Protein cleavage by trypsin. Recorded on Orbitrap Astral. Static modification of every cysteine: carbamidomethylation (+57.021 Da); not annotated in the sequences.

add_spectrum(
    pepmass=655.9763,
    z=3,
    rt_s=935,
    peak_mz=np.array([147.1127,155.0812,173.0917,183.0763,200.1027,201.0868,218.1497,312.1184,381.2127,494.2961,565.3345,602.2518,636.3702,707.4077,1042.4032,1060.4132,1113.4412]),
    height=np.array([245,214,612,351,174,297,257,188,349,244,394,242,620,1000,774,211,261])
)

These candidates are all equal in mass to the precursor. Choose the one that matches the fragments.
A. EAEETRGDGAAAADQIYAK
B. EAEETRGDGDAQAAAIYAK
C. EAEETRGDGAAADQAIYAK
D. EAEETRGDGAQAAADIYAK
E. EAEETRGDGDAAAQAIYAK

Result: B, EAEETRGDGDAQAAAIYAK.

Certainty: 99%
Fragment assignments: {"707.4077": "y7", "1042.4032": "b10-H2O", "636.3702": "y6", "173.0917": "a2", "565.3345": "y5", "183.0763": "b2-H2O", "381.2127": "y3", "201.0868": "b2", "1113.4412": "b11-H2O", "218.1497": "y2", "147.1127": "y1", "494.2961": "y4", "1060.4132": "b10", "312.1184": "b3-H2O", "200.1027": "internal AQ"}